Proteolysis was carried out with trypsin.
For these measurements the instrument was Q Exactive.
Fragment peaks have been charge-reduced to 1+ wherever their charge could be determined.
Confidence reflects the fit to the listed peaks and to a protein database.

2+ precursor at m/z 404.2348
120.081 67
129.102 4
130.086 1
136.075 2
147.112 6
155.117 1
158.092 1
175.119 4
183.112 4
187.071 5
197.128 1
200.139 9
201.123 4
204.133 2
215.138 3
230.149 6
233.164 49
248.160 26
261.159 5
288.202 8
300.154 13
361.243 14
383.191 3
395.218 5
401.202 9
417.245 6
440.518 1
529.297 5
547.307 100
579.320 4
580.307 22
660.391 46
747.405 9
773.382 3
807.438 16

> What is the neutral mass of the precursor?
806.455 Da, from (m/z − 1.00728) × 2.

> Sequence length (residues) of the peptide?
7 residues.

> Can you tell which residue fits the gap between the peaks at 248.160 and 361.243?
Peak-to-peak difference 113.083; matches leucine or isoleucine (L/I), residue mass 113.084.

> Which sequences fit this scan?
FLGEITK (99%)

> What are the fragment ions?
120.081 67 imm F
129.102 4 y1-18
130.086 1 y1-17
136.075 2 ?
147.112 6 y1
155.117 1 ?
158.092 1 ?
175.119 4 ?
183.112 4 ?
187.071 5 internal-GE
197.128 1 internal-IT-18
200.139 9 ?
201.123 4 ?
204.133 2 ?
215.138 3 internal-IT
230.149 6 y2-18
233.164 49 a2
248.160 26 y2
261.159 5 b2
288.202 8 ?
300.154 13 internal-LGE
361.243 14 y3
383.191 3 ?
395.218 5 ?
401.202 9 internal-GEIT
417.245 6 ?
440.518 1 ?
529.297 5 y5-18
547.307 100 y5
579.320 4 ?
580.307 22 ?
660.391 46 y6
747.405 9 ?
773.382 3 ?
807.438 16 ?

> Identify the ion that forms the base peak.
Identity of m/z 547.307: y5 - the last 5 residues (GEITK), charge 1+.

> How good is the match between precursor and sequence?
Theoretical m/z = 404.2342, thus error = +1.5 ppm.